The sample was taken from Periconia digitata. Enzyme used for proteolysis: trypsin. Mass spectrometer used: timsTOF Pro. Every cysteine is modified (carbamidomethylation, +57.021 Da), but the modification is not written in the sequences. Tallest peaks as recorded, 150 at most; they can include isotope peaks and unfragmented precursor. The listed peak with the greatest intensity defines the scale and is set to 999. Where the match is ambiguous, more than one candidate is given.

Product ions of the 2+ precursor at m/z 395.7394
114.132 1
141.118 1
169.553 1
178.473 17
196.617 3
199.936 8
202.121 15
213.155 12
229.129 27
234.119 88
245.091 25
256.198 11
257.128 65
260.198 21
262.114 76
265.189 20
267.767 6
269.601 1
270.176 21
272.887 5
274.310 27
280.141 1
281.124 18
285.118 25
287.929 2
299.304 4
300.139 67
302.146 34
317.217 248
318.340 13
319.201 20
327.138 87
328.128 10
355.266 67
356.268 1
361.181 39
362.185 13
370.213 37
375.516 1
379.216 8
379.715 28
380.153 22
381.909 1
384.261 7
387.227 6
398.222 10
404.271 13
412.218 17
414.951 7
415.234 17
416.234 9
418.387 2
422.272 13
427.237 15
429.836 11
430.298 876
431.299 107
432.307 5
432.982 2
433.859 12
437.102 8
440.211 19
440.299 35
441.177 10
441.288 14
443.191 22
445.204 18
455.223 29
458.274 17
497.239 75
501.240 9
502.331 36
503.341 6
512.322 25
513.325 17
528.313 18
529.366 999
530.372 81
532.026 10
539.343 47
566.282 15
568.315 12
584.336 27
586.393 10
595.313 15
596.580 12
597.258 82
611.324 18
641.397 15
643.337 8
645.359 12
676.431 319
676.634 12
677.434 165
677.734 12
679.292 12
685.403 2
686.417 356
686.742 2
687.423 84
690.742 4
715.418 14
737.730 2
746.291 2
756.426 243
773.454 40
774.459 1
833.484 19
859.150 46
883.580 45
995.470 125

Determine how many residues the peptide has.
7 amino acid residues.

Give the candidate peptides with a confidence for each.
{"NFVLGIK": "confident, 99%"}

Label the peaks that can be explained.
260.198 = y2, 317.217 = y3, 430.298 = y4, 529.366 = y5, 265.189 = y5++, 676.431 = y6, 262.114 = b2, 361.181 = b3, 245.091 = b2-NH3, 234.119 = a2, 387.227 = prec-NH3++, 362.185 = b3 isotope, 431.299 = y4 isotope, 530.372 = y5 isotope, 677.434 = y6 isotope